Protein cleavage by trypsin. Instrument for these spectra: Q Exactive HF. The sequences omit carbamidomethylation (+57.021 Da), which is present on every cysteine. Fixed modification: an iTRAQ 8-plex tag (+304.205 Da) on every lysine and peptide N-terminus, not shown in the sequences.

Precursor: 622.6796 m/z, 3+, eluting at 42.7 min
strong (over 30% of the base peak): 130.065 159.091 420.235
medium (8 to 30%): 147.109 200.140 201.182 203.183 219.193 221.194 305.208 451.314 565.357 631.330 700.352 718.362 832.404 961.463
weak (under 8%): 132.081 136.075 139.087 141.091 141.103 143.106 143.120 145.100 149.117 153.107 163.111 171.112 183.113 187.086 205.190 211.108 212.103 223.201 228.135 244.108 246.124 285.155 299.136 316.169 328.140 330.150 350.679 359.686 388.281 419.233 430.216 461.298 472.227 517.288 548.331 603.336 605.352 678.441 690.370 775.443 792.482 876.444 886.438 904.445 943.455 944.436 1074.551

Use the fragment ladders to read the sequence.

The precursor m/z of 622.6796 at charge 3+ translates to a neutral mass of 1865.017 Da.

Starting from water plus a proton (19.018), the y series reads from the C-terminus:
y1 451.314: +432.296 = K(+304.21)
y2 565.357: +114.043 = N
y3 678.441: +113.084 = L/I
y4 792.482: +114.041 = N
From the last y ion up to MH+: 1073.54 = an open gap

b series (read from the N-terminus; start 1.007, a proton):
b1 420.235: +419.228 = D with the terminal +304.21
b2 517.288: +97.053 = P
b3 631.330: +114.042 = N
b4 718.362: +87.032 = S
b5 904.445: +186.083 = W
b6 961.463: +57.018 = G
b7 1074.551: +113.088 = L/I

Match = DPNSWGLNLNK, mass (calc.) = 1865.026 Da. The steps do not tell L from I, so the letters chosen there are not shown by the ladders.

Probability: 99%
Peak annotations:
y1	451.314
y2	565.357
y3	678.441
y4	792.482
b1	420.235
b2	517.288
b3	631.330
b4	718.362
b5	904.445
b6	961.463
b7	1074.551
y2-NH3	548.331
b4-H2O	700.352
b6-H2O	943.455
b6-NH3	944.436
a3	603.336
a4	690.370
a5	876.444
internal-GL	171.112
internal-PN	212.103
internal-WG	244.108
internal-GLN	285.155
immonium W	159.091
tag ion	305.208